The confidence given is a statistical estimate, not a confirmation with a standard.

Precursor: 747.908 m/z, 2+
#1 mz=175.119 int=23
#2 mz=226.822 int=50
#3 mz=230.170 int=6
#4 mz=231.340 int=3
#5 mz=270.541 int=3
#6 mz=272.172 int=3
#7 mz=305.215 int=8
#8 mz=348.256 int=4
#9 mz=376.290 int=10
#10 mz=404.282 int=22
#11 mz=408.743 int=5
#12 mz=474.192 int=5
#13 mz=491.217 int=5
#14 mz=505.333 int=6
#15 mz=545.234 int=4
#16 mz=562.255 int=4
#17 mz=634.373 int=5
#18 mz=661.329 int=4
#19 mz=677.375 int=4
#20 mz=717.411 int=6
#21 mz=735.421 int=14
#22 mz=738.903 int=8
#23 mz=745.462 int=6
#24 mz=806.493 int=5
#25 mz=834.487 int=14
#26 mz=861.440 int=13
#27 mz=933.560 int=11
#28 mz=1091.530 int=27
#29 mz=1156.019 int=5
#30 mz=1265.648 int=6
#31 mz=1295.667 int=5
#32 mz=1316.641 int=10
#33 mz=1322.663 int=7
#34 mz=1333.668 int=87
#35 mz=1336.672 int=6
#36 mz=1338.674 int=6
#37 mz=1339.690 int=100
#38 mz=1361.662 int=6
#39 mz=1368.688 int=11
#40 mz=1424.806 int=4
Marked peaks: 175.119 y1; 491.217 y4; 562.255 y5; 661.329 y6; 861.440 y8; 1091.530 y10; 404.282 b1; 505.333 b2; 634.373 b3; 735.421 b4; 834.487 b5; 933.560 b6; 474.192 y4-NH3; 545.234 y5-NH3; 717.411 b4-H2O; 376.290 a1; 806.493 a5; 738.903 p-H2O++; 305.215 cleaved tag
Peptide call: (tmtpro)-VTETVVANSDR, very high
Formula: C56[13C]7H108N16[15N]2O23
Matched intensity: 37%
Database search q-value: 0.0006
Measured neutral mass: 1493.801 Da
Specificity: one end was not made by the enzyme

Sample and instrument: Proteins were cut into peptides with trypsin. The instrument in this experiment was Orbitrap Fusion Lumos.